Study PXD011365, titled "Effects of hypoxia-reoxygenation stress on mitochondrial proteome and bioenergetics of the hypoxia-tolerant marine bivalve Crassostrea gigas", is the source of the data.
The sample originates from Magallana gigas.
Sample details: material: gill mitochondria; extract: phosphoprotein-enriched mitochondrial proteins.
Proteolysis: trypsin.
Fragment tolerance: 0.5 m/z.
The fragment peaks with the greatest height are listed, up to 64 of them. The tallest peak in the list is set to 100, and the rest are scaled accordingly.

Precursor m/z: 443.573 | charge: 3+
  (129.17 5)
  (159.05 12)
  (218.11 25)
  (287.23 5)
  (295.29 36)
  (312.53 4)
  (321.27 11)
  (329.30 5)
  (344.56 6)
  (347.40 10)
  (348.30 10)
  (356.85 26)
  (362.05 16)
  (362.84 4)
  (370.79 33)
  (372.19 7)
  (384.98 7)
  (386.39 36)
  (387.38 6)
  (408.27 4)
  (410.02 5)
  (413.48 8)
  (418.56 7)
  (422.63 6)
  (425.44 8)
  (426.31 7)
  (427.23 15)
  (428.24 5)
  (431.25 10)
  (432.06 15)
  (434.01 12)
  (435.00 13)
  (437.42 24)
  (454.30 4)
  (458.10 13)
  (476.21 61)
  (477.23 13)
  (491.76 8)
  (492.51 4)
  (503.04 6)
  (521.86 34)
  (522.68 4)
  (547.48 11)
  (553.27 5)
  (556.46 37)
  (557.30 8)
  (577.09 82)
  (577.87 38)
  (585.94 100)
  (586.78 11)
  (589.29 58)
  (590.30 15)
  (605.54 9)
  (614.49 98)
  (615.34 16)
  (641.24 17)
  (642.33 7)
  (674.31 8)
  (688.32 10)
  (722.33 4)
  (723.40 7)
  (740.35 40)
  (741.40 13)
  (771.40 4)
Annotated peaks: 129.17 [y1-H2O+], 159.05 [b2+], 218.11 [y2+], 287.23 [b3+], 295.29 [y5++], 321.27 [b6++], 370.79 [b7++], 427.23 [b8++], 458.10 [y8++ or y4-H2O+], 476.21 [y4+], 477.23 [y4+ isotope], 491.76 [b9++], 521.86 [y9++], 547.48 [b10-H2O++], 556.46 [b10++], 585.94 [y10++], 589.29 [y5+], 590.30 [y5+ isotope], 614.49 [y11++], 641.24 [b6+], 642.33 [b6+ isotope], 688.32 [y6+], 722.33 [b7-H2O+], 740.35 [b7+], 741.40 [b7+ isotope]
Candidate: TGQKPEVIEEAK
Confidence in the match: 99%
Calculated mass: 1327.6983 Da
Backbone bonds with an ion: 8 of 11
Observed mass: 1327.697 Da
Order not shown by the fragments: K4-E6, A11-K12